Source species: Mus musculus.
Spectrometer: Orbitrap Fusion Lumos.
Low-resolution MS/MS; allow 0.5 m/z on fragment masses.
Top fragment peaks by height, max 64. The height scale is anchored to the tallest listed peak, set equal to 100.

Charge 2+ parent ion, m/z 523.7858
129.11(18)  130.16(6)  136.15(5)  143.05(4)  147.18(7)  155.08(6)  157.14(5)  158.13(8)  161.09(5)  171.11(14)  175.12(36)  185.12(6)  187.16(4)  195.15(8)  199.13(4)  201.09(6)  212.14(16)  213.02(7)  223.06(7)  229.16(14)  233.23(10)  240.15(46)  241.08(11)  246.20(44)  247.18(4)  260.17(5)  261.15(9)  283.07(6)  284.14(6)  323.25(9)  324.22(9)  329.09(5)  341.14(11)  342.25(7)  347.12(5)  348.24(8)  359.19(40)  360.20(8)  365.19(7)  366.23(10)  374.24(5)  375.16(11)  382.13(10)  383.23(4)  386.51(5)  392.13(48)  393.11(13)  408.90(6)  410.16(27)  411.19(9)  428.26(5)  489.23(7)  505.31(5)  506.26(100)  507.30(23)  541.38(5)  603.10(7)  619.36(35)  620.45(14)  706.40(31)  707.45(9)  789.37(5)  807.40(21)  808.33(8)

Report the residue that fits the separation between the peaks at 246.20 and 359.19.
Taking the difference yields 112.99, in agreement with leucine or isoleucine (L/I), residue mass 113.08.

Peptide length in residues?
A total of 9 residues.

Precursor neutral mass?
With 1.00728 as the proton mass, (m/z − 1.00728) × 2 = 1045.557 Da.

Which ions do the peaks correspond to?
| m/z | ion |
|---|---|
| 157.14 | y1-H2O |
| 158.13 | y1-NH3 |
| 175.12 | y1 |
| 212.14 | a2 |
| 223.06 | b2-NH3 |
| 229.16 | y2-NH3 |
| 240.15 | b2 |
| 246.20 | y2 |
| 323.25 | b3-H2O |
| 324.22 | b3-NH3 |
| 341.14 | b3 |
| 359.19 | y3 |
| 360.20 | y3 M+1 |
| 410.16 | b4-H2O |
| 411.19 | b4-H2O M+1 |
| 428.26 | b4 |
| 489.23 | y4-NH3 |
| 506.26 | y4 |
| 507.30 | y4 M+1 |
| 541.38 | b5 |
| 619.36 | y5 |
| 620.45 | y5 M+1 |
| 706.40 | y6 |
| 707.45 | y6 M+1 |
| 789.37 | y7-H2O |
| 807.40 | y7 |
| 808.33 | y7 M+1 |

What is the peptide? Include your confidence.
(-17.03)-QQTSLFIAR (0.99)

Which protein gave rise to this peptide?
Cytoskeleton-associated protein 5 (Ckap5, A2AGT5), residues 414 to 422.